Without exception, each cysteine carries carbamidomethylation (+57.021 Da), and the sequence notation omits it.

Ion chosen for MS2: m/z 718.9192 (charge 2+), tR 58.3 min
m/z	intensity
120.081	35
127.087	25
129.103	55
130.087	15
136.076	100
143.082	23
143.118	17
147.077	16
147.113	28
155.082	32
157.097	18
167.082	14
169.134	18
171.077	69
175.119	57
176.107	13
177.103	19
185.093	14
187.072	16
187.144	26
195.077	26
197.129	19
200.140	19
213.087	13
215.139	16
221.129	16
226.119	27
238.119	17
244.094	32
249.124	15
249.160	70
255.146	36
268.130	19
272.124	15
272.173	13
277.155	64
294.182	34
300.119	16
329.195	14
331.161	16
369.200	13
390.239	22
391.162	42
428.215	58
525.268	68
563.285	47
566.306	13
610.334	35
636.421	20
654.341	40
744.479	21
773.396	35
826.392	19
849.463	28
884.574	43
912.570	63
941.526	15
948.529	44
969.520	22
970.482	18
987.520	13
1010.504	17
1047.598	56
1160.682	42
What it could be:
  YLIVVRPAPPPSQ (confidence 99%)
Formula: C68H109N17O17 | Calculated mass: 1435.8187 Da | Mass error: +3.6 ppm | Share of listed intensity explained: 37% | Cleavages seen: 9 of 12 | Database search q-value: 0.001 | Taxon: Homo sapiens | Termini: one end was not made by the enzyme
Peak identities:
imm Y 136.076
y1 147.077
a2 249.160
b2 277.155
y3 331.161
b3 390.239
y4 428.215
y5 525.268
b6 744.479
y8 849.463
a8 884.574
b8 912.570
y9 948.529
y10 1047.598
y11 1160.682

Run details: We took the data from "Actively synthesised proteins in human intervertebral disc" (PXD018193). In terms of species, the sample is from Homo sapiens. Experimental condition: material: nucleus pulposus; treatment: ex vivo explant culture with heavy arginine and lysine in hypoxia (1% oxygen); time: 7 days; medium: arginine- and lysine-free alpha-MEM with 10% dialysed FBS, Arg6 and Lys4. The digestion used trypsin. The measurements used Orbitrap Fusion Lumos as the mass spectrometer and HCD for fragmentation.